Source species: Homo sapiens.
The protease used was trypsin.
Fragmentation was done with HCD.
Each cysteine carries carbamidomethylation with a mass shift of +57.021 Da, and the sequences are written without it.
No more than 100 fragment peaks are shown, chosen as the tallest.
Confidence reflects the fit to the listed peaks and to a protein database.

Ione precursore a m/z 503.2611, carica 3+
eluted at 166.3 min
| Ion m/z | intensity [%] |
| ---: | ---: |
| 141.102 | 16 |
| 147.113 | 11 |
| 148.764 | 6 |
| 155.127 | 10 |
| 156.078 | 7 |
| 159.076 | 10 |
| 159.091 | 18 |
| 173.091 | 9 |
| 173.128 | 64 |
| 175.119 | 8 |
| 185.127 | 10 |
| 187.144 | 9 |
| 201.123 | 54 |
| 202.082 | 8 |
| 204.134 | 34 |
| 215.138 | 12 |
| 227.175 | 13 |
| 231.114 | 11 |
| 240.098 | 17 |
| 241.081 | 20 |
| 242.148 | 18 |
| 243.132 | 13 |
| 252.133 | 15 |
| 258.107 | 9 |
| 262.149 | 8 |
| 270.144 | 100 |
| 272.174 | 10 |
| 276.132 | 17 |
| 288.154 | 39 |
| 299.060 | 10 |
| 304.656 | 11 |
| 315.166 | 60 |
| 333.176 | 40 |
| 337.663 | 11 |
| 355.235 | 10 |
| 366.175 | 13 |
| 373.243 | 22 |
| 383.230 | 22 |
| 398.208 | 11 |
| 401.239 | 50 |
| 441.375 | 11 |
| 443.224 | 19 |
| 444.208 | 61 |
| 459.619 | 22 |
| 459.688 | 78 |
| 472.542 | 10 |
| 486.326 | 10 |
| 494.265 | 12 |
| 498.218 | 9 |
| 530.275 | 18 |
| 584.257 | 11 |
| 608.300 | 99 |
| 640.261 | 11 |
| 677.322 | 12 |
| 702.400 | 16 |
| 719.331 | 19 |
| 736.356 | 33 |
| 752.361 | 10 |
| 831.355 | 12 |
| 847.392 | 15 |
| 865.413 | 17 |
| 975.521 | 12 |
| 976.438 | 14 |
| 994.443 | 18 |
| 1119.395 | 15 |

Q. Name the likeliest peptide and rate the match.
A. ISSLLEEQFQQ[Deamidated]GK - 98%

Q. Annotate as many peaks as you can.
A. 147.113 (y1), 204.134 (y2), 333.176 (y3), 608.300 (y5), 304.656 (y5^2), 736.356 (y6), 865.413 (y7), 994.443 (y8), 201.123 (b2), 288.154 (b3), 401.239 (b4), 315.166 (y3-18), 443.224 (y4-18), 444.208 (y4-17), 719.331 (y6-17), 847.392 (y7-18), 976.438 (y8-18), 270.144 (b3-18), 383.230 (b4-18), 173.128 (a2), 373.243 (a4), 215.138 (internal LE-28), 227.175 (internal LL), 240.098 (internal EQ-18), 243.132 (internal LE), 258.107 (internal EQ), 276.132 (internal QF)

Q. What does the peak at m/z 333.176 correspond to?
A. m/z: 333.176 | Ion: y3 | Description: the last 3 residues (QGK), charge 1+

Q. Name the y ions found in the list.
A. y1, y2, y3, y5, y6, y7 and y8.